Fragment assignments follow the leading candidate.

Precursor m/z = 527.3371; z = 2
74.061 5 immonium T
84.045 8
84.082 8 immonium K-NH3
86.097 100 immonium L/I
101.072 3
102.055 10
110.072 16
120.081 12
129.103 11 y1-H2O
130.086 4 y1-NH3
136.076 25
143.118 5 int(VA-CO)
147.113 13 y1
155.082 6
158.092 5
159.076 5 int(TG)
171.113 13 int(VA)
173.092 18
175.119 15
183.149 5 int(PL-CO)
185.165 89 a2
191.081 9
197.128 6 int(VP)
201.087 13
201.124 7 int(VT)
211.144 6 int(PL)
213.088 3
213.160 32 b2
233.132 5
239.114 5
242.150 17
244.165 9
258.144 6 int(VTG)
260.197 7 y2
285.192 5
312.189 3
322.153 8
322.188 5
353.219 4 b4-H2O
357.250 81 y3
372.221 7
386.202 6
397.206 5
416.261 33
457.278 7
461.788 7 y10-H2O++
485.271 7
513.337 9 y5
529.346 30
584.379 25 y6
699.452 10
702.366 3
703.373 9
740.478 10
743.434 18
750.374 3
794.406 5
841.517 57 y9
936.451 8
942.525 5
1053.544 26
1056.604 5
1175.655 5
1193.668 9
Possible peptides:
- IVTGVAGVPLK [very high]
Bond coverage: 6 of 10 | Source protein: Tricalbin (SMACR_02980, A0A8S8ZX74) | Protein positions: 1216-1226 | Taxon: Sordaria macrospora | Neutral mass: 1052.660 Da

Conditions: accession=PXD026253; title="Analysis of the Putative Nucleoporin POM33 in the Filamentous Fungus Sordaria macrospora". The sample under study is from Sordaria macrospora. Mycelium grown 3 d in liquid BMM; anti-TagRFP-T immunoprecipitation on Protein G Dynabeads; SDS-PAGE, lanes cut into 4 pieces, tryptic in-gel digestion, C18 StageTips; nanoLC C18 94 min gradient, Q Exactive HF, top10 HCD DDA; MaxQuant LFQ. Recorded for this sample: material: mycelium; medium: biomalt maize medium (BMM), liquid; time: 3 days growth; extract: anti-TagRFP-T pulldown, in-gel tryptic digest. The peptides come from proteins digested with trypsin. Mass spectrometer used: Q Exactive HF. Charge deconvolution was applied to those fragments whose charge was readable.